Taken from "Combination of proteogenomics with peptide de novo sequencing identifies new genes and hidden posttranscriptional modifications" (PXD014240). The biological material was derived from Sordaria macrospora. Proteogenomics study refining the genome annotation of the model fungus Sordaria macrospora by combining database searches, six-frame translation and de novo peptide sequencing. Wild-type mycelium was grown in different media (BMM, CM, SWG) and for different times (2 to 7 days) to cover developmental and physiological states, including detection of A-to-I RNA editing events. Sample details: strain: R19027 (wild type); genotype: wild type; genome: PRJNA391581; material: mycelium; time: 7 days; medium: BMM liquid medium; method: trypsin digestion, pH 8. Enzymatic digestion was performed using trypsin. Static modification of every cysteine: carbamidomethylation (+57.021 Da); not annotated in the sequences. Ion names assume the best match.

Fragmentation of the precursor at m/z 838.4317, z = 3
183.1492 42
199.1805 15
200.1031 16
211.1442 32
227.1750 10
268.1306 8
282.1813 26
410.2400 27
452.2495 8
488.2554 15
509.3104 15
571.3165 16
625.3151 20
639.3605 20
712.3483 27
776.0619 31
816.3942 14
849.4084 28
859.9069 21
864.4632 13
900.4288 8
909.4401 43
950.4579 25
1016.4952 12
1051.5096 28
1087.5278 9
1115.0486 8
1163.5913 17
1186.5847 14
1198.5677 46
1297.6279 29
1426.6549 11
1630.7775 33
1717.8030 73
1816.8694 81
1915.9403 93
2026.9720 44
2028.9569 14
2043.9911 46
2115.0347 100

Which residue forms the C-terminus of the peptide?
R, that is, arginine.

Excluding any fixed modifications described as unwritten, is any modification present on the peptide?
The answer is no.

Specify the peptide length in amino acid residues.
The peptide is 24 residues long.

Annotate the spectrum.
2115.0347 y20; 1915.9403 y18; 1816.8694 y17; 1717.8030 y16; 2043.9911 y19; 1198.5677 y11; 2026.9720 y19-NH3; 183.1492 internal PL-CO; 1630.7775 y15; 211.1442 internal PL; 1297.6279 y12; 849.4084 y8; 1051.5096 y10; 410.2400 internal PLAQ; 712.3483 y7; 282.1813 internal PLA; 950.4579 y9; 625.3151 y6; 200.1031 internal AQ; 488.2554 y5; 509.3104 internal PLAQV; 268.1306 b3-H2O; 900.4288 y17-NH3++; 452.2495 b5-H2O

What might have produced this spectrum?
1) STPLAQVVSGFEVFTTHSHGAQGR: 90%

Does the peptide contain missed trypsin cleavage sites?
Missed cleavages: none.

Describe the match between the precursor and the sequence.
Calc. m/z 838.4226, error +10.9 ppm.